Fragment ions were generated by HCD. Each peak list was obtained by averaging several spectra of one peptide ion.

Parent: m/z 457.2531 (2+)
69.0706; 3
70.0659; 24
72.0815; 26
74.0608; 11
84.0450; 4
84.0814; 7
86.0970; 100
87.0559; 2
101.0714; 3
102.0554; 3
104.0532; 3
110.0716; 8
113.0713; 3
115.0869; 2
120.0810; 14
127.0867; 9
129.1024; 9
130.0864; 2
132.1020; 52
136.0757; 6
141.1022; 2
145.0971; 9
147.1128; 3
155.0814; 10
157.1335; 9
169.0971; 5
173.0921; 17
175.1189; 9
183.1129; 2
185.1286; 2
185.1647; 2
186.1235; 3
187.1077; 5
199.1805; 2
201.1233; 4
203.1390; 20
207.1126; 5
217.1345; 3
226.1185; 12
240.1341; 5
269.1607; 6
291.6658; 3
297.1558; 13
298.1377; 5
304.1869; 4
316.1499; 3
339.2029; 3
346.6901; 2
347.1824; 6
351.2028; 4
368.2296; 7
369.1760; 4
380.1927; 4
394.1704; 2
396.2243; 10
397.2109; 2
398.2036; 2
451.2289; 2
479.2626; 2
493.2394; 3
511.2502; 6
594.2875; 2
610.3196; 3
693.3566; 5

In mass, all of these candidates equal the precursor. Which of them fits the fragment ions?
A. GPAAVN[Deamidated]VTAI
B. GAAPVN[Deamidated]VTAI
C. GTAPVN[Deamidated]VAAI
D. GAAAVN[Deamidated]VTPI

A
Matched fragment ions of the b and y series: 9 for A, 7 for B, 2 for C and 1 for D.

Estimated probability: 99%
Peak assignments: Imm-P at 70.0659, Imm-V at 72.0815, Imm-T at 74.0608, Imm-L/I at 86.0970, a2 at 127.0867, y1 at 132.1020, int PA-CO at 141.1022, int TA-CO at 145.0971, b2 at 155.0814, int PA at 169.0971, int TA at 173.0921, int VT-H2O at 183.1129, y2-H2O at 185.1286, int VT at 201.1233, y2 at 203.1390, b3 at 226.1185, int PAA at 240.1341, a4 at 269.1607, b4 at 297.1558, int N[Deamidated]VT-H2O at 298.1377, y3 at 304.1869, int N[Deamidated]VT at 316.1499, int PAAV at 339.2029, a5 at 368.2296, b5 at 396.2243, b6-H2O at 493.2394, b6 at 511.2502, b7 at 610.3196, b8-H2O at 693.3566